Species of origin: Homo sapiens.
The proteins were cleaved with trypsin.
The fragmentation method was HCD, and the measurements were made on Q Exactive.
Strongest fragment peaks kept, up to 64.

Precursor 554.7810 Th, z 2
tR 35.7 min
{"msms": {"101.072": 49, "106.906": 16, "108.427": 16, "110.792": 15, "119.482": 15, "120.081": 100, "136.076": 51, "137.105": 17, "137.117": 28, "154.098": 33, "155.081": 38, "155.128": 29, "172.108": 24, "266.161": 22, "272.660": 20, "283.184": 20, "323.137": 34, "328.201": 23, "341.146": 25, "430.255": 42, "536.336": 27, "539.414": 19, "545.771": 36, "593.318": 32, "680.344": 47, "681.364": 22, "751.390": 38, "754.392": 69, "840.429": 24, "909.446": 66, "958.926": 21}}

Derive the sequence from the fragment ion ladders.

Precursor m/z 554.7810 at 2+ works out to 1107.547 Da neutral mass.

y series, C-terminal end first, starting from the mass of water plus a proton (19.018):
y1 155.128: +136.110 = K(+8.01)
y2 283.184: +128.056 = Q
y3 430.255: +147.071 = F
y4 593.318: +163.063 = Y
y5 680.344: +87.026 = S
y6 751.390: +71.046 = A
y8 909.446: +158.056 = a gap, perhaps A + S, or G + T
Step from the last y ion to MH+: 199.11 = a gap, perhaps A + Q

The steps fix [199.11 Da][158.056 Da]ASYFQK(+8), where a mass stands for residues that they leave open.

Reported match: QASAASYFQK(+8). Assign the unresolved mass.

199.11: QA, 199.096 by calculation
158.056: SA, 158.069 by calculation
Total: 1107.544 Da calculated, 1107.547 Da from the precursor.

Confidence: very high
Explained peaks: 101.07: a1; 120.08: imm. F; 136.08: imm. Y; 137.12: y1-H2O; 155.13: y1; 172.11: a2; 266.16: y2-NH3; 283.18: y2; 341.15: b4-NH3; 430.26: y3; 545.77: p-H2O^2; 593.32: y4; 680.34: y5; 751.39: y6; 909.45: y8